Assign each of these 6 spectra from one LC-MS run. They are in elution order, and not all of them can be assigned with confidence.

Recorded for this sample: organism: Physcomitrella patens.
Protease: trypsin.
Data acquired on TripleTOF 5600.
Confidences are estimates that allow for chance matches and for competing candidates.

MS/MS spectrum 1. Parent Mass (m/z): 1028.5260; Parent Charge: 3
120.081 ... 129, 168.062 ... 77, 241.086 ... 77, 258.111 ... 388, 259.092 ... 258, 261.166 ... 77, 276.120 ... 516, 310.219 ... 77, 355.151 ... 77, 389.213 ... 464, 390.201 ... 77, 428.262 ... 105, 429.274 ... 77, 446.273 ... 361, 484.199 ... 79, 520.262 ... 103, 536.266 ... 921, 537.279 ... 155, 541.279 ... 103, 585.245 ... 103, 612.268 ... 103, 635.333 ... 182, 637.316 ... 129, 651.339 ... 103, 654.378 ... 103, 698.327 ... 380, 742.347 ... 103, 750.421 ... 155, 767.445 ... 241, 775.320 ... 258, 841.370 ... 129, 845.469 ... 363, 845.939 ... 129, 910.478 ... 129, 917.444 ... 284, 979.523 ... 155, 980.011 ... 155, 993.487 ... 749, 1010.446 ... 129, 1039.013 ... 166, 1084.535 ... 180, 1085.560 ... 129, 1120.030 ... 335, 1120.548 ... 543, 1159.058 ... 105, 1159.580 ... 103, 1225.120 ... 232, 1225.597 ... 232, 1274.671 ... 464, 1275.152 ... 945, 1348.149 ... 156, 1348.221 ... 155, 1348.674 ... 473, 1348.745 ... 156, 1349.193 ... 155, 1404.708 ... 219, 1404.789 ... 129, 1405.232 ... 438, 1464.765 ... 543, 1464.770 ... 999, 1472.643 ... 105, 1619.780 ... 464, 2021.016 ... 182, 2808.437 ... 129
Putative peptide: VGGINNVLPDKEDIPEQEQYPLVFLQE - highly likely
Backbone bonds with an ion: 8 of 26
Ion assignments: 1464.77 [b14], 536.27 [y4], 276.12 [y2], 1274.67 [b23(2+)], 1619.78 [y13], 258.11 [y2-H2O], 845.47 [y7], 1120.03 [b20(2+)], 259.09 [y2-NH3], 775.32 [internal PEQEQY], 767.45 [b8], 1225.12 [b22(2+)], 1404.71 [b25(2+)], 635.33 [y5], 537.28 [b6-H2O], 750.42 [b8-NH3], 979.52 [b10], 120.08 [imm. F], 845.94 [b16(2+)], 2808.44 [b25], 1159.06 [y19(2+)], 1159.58 [b21-H2O(2+)], 484.20 [internal PEQE]

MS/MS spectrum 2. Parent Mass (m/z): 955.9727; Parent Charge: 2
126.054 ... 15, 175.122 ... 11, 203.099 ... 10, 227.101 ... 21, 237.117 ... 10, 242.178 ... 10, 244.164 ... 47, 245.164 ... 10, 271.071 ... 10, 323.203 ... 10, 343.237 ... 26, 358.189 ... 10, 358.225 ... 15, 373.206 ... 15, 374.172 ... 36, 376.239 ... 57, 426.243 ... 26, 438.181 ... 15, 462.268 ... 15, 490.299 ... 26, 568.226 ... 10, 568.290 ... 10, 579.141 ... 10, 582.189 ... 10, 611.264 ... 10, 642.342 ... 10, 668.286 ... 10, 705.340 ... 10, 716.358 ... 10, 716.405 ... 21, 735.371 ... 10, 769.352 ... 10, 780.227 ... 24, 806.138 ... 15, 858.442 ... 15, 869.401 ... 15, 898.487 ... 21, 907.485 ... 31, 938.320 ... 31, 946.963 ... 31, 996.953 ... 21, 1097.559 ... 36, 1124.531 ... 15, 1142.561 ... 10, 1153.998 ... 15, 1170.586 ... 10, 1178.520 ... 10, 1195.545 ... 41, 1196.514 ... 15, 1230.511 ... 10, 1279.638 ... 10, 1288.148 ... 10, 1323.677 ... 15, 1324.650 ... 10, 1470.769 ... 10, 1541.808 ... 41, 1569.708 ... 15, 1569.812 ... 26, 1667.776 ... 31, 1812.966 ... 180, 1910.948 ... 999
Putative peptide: RS[+79.9663]LSGSTLNAGAPEFVPK - more likely than not; else RSLS[+79.9663]GSTLNAGAPEFVPK - less likely; else RSLSGS[+79.9663]TLNAGAPEFVPK - less likely
Ion assignments (first sequence): 1910.95 [precursor], 244.16 [y2], 1195.55 [b12], 1097.56 [b12-H3PO4], 946.96 [precursor-H2O(2+)], 1667.78 [b16], 1569.81 [b16-H3PO4], 426.24 [b4-H3PO4], 343.24 [y3], 490.30 [y4], 716.41 [y6], 898.49 [b9-H3PO4], 869.40 [y17-NH3(2+)], 1124.53 [b11], 1323.68 [b14-H3PO4], 668.29 [b6], 1178.52 [b12-NH3]

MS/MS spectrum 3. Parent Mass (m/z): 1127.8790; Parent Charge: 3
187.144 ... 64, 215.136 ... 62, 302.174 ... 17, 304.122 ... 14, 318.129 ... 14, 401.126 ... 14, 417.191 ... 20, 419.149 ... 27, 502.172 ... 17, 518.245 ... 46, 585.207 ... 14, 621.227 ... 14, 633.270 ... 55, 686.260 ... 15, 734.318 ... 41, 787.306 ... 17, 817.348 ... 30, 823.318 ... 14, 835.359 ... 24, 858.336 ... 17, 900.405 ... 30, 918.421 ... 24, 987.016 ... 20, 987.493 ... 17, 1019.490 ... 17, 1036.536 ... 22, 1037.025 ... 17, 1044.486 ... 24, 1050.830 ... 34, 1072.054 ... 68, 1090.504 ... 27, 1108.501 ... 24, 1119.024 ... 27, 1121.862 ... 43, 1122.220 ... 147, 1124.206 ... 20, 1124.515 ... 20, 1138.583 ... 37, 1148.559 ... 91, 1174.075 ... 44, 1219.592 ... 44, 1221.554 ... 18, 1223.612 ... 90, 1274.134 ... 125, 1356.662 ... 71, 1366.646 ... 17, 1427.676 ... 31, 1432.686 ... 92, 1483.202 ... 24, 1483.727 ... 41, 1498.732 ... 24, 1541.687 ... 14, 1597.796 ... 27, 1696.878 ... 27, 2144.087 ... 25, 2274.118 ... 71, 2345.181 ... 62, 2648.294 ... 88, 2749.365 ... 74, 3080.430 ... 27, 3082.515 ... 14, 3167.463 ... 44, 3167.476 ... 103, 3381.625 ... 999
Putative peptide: TISDTDTTTTAMAVFEVVAAHAPNEEYIVER - almost certain
Backbone bonds with an ion: 19 of 30
Ion assignments: 3381.63 [precursor], 1122.22 [precursor-NH3(3+)], 1274.13 [y23(2+)], 3167.48 [y29], 1432.69 [y26(2+)], 1148.56 [y9], 1223.61 [y22(2+)], 2648.29 [y24], 2749.37 [y25], 1356.66 [y11], 2274.12 [y20], 1072.05 [y19(2+)], 187.14 [a2], 215.14 [b2], 2345.18 [y21], 633.27 [b6], 518.25 [b5], 1219.59 [y10], 1121.86 [precursor-H2O(3+)], 734.32 [b7], 1427.68 [y12], 817.35 [b8-H2O], 1090.50 [b11-H2O], 1597.80 [y14], 1696.88 [y15], 3080.43 [y28], 1498.73 [y13], 1483.20 [y27(2+)], 835.36 [b8], 918.42 [b9-H2O], 1108.50 [b11], 1036.54 [y18(2+)], 417.19 [b4], 1221.55 [b12-H2O], 302.17 [b3], 1366.65 [y25-NH3(2+)], 318.13 [internal TDT]

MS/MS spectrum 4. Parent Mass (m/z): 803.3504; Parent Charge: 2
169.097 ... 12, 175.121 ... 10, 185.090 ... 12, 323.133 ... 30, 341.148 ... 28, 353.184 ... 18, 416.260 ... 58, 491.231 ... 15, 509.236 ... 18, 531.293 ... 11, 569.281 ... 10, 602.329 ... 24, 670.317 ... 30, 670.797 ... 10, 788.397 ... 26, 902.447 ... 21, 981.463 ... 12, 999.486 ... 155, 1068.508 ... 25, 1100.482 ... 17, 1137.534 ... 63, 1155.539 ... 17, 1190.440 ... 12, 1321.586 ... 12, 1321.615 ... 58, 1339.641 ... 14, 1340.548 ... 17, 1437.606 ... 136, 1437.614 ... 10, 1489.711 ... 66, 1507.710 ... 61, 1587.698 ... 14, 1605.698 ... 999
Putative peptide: PAPSSS[+79.9663]PNGEADAAVR - highly likely; else PAPSS[+79.9663]SPNGEADAAVR - less likely
Backbone bonds with an ion: 10 of 15
Ion assignments (first sequence): 1605.70 [precursor], 999.49 [y10], 1437.61 [y14], 416.26 [y4], 670.32 [y14-H3PO4(2+)], 788.40 [y8], 1068.51 [y11-H3PO4], 602.33 [y6], 902.45 [y9], 353.18 [b4], 509.24 [b6-H3PO4], 1155.54 [y12-H3PO4], 1340.55 [y13], 1339.64 [y14-H3PO4], 169.10 [b2], 1190.44 [b12], 981.46 [y10-H2O], 531.29 [y5], 175.12 [y1]

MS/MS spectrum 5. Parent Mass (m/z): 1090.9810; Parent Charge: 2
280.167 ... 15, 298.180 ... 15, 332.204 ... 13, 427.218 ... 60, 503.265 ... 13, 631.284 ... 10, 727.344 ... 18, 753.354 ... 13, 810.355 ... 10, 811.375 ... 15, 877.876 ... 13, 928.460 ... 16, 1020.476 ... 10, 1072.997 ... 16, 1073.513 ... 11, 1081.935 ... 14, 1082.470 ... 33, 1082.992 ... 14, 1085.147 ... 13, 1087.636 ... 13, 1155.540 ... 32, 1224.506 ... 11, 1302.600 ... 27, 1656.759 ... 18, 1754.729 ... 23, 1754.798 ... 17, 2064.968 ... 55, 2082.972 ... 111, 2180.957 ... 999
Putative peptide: PSLEPS[+79.9663]TSFPTFGSYAGNNK - less likely; else PSLEPSTS[+79.9663]FPTFGSYAGNNK - less likely; else PSLEPST[+79.9663]SFPTFGSYAGNNK - less likely
Ion assignments (first sequence): 2180.96 [precursor], 427.22 [b4], 1082.47 [precursor-NH3(2+)], 1155.54 [y11], 1302.60 [y12], 1754.73 [y16], 1656.76 [y16-H3PO4], 298.18 [b3], 280.17 [b3-H2O], 877.88 [y16(2+)], 753.35 [y7], 503.27 [y5], 1224.51 [b11]

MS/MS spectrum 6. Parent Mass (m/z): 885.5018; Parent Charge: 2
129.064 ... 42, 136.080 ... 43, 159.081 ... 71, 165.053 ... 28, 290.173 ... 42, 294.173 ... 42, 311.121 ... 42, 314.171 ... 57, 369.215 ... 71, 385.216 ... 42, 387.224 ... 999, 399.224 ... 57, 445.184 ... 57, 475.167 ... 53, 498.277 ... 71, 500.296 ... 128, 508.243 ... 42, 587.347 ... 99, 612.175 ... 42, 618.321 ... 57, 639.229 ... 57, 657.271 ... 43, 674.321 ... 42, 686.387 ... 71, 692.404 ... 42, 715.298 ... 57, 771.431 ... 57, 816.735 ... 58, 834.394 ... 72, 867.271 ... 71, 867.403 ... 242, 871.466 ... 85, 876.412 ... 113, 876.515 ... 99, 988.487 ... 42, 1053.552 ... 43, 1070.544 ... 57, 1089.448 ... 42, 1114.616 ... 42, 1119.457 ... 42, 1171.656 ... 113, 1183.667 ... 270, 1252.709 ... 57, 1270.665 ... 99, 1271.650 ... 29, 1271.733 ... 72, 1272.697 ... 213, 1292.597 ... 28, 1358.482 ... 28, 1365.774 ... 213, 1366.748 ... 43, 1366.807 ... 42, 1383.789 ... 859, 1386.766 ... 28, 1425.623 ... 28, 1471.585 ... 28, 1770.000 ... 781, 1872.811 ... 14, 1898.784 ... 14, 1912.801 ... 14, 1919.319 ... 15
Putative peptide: VDVALTGSQKALSLPTGL - highly likely
Backbone bonds with an ion: 7 of 17
Ion assignments: 387.22 [y4], 1383.79 [b14], 1770.00 [precursor], 1183.67 [b12], 1272.70 [y13], 1365.77 [b14-H2O], 1171.66 [y12], 876.52 [precursor-H2O(2+)], 587.35 [y6], 871.47 [b9], 369.22 [y4-H2O], 314.17 [b3], 399.22 [internal DVAL], 1252.71 [b13-H2O], 1053.55 [b11-NH3], 1366.75 [b14-NH3], 290.17 [y3], 692.40 [b14(2+)]